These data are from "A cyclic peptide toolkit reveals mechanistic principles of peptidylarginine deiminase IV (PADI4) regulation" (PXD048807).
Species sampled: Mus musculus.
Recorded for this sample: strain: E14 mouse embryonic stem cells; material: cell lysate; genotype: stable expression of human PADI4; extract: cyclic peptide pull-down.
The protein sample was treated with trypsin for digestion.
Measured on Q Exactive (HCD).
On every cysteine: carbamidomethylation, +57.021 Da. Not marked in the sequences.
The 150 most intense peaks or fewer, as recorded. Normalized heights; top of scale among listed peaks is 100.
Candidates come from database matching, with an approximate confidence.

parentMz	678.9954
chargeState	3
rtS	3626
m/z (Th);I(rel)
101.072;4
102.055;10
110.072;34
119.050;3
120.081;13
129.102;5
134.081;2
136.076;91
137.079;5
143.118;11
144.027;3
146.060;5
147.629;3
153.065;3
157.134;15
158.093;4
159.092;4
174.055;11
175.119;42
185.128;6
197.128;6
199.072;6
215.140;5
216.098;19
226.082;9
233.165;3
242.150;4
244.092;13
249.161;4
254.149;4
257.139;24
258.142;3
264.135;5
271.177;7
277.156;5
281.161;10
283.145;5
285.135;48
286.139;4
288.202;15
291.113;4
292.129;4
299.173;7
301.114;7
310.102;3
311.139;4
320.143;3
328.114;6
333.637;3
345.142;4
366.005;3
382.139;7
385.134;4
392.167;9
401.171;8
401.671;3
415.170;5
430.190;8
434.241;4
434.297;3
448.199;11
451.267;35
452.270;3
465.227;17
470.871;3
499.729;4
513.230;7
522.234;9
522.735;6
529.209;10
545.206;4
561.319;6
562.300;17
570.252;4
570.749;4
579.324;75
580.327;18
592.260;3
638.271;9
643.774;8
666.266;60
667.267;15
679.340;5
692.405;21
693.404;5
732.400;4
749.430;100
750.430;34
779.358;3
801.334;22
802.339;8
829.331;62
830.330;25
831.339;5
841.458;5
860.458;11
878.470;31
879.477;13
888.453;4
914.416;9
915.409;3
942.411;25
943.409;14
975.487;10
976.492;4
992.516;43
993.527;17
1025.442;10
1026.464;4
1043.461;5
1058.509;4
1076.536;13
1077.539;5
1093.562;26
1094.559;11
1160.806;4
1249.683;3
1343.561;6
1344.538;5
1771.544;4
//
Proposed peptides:
- TFSFCGTIEYMAPEIIR | fairly high, 90%
PTMs: only the fixed ones; Elemental formula: C92H139N21O27S2; Monoisotopic mass: 2033.9591 Da; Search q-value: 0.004; Protein match: Ribosomal protein S6 kinase alpha-4 (Rps6ka4, Q9Z2B9); Organism: Mus musculus; Observed mass: 2033.964 Da; Stretches of unproven order: T1-T7, Y10-I15
Fragment assignments:
y1	175.12
y2	288.20
y8	992.52
b7	801.33
b8	914.42
b9	1043.46
y1-NH3	158.09
y2-NH3	271.18
y8-NH3	975.49
b9-H2O	1025.44
immonium E	102.06
immonium F	120.08
immonium Y	136.08
immonium Y 13C	137.08
b7 13C	802.34
y8-NH3 13C	976.49
y8 13C	993.53